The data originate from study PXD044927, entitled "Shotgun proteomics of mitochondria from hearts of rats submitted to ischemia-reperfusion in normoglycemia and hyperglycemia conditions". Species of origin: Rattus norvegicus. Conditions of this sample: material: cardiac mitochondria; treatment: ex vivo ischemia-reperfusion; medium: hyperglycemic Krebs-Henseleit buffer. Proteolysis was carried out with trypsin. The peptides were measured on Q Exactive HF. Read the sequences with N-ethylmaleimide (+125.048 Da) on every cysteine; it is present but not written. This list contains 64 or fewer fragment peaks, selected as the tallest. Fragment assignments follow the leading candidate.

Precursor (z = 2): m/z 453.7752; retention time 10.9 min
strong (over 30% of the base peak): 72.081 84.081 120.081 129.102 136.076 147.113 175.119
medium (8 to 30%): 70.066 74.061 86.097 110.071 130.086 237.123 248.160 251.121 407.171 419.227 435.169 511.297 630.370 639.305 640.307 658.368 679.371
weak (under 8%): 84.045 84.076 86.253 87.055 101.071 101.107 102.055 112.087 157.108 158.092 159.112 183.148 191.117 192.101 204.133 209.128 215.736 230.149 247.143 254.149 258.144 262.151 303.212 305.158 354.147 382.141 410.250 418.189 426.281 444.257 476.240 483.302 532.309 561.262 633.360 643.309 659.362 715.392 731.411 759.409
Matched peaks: 72.081 -> Imm-V, 84.045 -> Imm-Q-NH3, 84.081 -> Imm-K-NH3, 86.097 -> Imm-L/I, 101.071 -> Imm-Q, 101.107 -> a1, 120.081 -> Imm-F, 129.102 -> y1-H2O, 130.086 -> y1-NH3, 147.113 -> y1, 204.133 -> y2, 258.144 -> y5-NH3²⁺, 419.227 -> y4, 532.309 -> y5, 679.371 -> y6
Candidate: KVFISQGK
Confidence: confident, 99%
Explained intensity: 45%
Cleavages seen: 5 of 7
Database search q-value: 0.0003
Species: Rattus norvegicus
Order taken from the database: K1-V2, S5-Q6